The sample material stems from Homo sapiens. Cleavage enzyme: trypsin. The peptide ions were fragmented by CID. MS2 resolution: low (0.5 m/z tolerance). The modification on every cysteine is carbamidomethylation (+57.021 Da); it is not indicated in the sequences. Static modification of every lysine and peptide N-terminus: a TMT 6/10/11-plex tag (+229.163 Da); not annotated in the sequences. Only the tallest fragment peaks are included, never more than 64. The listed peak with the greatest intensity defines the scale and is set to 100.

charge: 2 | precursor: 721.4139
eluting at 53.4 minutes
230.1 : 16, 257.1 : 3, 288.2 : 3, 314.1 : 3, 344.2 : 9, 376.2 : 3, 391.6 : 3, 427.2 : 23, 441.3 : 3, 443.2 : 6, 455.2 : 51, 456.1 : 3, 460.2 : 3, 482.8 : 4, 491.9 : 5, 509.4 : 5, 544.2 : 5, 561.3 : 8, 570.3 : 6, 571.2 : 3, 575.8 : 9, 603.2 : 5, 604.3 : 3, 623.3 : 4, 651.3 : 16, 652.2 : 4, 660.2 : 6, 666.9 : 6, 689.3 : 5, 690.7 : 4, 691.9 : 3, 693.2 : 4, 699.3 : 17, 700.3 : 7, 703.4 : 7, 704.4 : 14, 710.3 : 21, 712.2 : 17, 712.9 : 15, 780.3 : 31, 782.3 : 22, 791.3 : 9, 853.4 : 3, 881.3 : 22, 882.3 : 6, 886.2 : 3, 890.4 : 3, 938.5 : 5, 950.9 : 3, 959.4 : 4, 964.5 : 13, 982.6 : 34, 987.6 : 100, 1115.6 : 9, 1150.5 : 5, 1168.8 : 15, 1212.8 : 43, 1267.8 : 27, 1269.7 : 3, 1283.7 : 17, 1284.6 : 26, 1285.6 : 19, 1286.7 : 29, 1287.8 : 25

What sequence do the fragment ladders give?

The 2+ precursor at m/z 721.4139 corresponds to a neutral mass of 1440.813 Da.

Reading from the C-terminal end, the y series starts at water plus a proton (19.018):
y ion 460.2: +441.2 = a gap that this step does not resolve
y ion 561.3: +101.1 = T
y ion 660.2: +98.9 = V
y ion 791.3: +131.1 = M
y ion 890.4: +99.1 = V
y ion 987.6: +97.2 = P
y ion 1115.6: +128.0 = Q
Last y ion to MH+: 326.2 = P with the terminal +229.16

The b-ion series, read from the N-terminus, with a start of 1.007 (one proton):
b2 455.2: +454.2 = a mass that would fit P + Q, after taking off the terminal +229.16
b4 651.3: +196.1 = a mass that would fit P + V
b5 782.3: +131.0 = M
b6 881.3: +99.0 = V
b7 982.6: +101.3 = T
b8 1168.8: +186.2 = W
b9 1267.8: +99.0 = V
Gap between the last b ion and the whole peptide (MH+, less water): 156.0 = R

Peptide matched to the spectrum: PQPVMVTWVR, computed mass 1440.811 Da.

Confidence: very strong
Peak annotations: y3 +WVR 460.2 | y4 +T 561.3 | y5 +V 660.2 | y6 +M 791.3 | y7 +V 890.4 | y8 +P 987.6 | y9 +Q 1115.6 | b2 +PQ 455.2 | b4 +PV 651.3 | b5 +M 782.3 | b6 +V 881.3 | b7 +T 982.6 | b8 +W 1168.8 | b9 +V 1267.8 | y2-NH3 257.1 | y3-NH3 443.2 | y4-NH3 544.2 | b7-H2O 964.5 | b8-H2O 1150.5 | a2 427.2 | a4 623.3 | precursor-H2O²⁺ 712.2 | b2 M+1 456.1 | b4 M+1 652.2 | b6 M+1 882.3